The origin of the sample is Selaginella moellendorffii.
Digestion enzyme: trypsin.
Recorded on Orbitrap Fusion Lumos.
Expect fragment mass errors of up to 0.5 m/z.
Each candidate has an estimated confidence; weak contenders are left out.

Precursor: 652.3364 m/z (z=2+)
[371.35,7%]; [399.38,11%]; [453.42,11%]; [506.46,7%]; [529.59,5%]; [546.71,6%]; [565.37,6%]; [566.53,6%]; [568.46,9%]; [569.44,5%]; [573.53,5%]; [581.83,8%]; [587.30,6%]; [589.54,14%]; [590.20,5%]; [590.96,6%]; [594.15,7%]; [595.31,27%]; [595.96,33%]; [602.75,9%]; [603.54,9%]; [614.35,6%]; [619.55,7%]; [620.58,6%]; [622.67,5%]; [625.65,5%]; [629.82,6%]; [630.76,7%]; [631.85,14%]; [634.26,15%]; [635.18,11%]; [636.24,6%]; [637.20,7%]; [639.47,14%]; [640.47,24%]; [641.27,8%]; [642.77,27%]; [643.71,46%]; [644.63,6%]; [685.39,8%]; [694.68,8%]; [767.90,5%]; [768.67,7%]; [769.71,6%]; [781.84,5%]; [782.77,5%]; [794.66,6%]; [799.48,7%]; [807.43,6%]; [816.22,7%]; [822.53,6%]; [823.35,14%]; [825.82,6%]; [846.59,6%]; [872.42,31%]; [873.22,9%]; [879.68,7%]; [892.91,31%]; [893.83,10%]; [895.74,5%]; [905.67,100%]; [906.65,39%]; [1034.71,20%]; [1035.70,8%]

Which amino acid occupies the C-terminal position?
Arginine, symbol R.

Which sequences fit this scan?
VGIEPNQYLDR, 0.95

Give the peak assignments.
| m/z | ion |
|---|---|
| 905.67 | y7 |
| 643.71 | precursor-H2O++ |
| 906.65 | y7 M+1 |
| 1034.71 | y8 |
| 399.38 | b4 |
| 453.42 | y7++ |
| 1035.70 | y8 M+1 |
| 371.35 | a4 |
| 566.53 | y4 |

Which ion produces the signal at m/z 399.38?
The identity of the m/z 399.38 peak is b4: the first 4 residues (VGIE), charge 1+.